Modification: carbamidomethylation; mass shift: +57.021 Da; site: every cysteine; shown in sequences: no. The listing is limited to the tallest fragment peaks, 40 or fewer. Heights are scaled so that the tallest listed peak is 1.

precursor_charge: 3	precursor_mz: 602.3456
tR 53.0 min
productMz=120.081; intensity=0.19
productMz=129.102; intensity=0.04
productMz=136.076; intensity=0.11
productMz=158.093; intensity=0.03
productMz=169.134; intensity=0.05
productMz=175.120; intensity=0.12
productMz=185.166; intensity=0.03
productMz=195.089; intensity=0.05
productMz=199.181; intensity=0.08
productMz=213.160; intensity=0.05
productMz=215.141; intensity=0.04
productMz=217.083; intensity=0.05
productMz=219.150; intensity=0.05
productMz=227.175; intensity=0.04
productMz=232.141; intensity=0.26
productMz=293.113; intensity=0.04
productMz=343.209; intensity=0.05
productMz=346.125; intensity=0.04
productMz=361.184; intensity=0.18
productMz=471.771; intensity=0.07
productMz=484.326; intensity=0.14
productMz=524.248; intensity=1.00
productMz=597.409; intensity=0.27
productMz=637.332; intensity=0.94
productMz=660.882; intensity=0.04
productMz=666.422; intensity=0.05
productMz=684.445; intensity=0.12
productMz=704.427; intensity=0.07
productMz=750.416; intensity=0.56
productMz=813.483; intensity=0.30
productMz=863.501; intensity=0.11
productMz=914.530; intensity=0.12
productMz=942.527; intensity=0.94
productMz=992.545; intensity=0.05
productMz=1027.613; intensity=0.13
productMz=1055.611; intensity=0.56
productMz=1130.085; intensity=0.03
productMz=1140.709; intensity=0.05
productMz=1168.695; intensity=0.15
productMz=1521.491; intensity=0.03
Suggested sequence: RTLLLSEELLLYEGR
Probability: 99%
Mods: none
Formula: C81H137N21O25
Mass error: +3.1 ppm
Bond coverage: 11 of 14
Source protein: Regulator of G-protein signaling 3 (RGS3, P49796)
Species: Homo sapiens
Neutral mass: 1804.015 Da
Matched peaks:
* 136.076 = immonium Y
* 158.093 = y1-NH3
* 175.120 = y1
* 199.181 = internal LL-CO
* 215.141 = internal TL
* 217.083 = internal SE
* 227.175 = internal LL
* 232.141 = y2
* 293.113 = internal YE
* 346.125 = internal SEE
* 361.184 = y3
* 471.771 = b8^2+
* 484.326 = b4
* 524.248 = y4
* 597.409 = b5
* 637.332 = y5
* 684.445 = b6
* 750.416 = y6
* 813.483 = b7
* 863.501 = y7
* 914.530 = a8
* 942.527 = b8
* 992.545 = y8
* 1027.613 = a9
* 1055.611 = b9
* 1140.709 = a10
* 1168.695 = b10

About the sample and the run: Organism of origin: Homo sapiens. Dissociation method: HCD.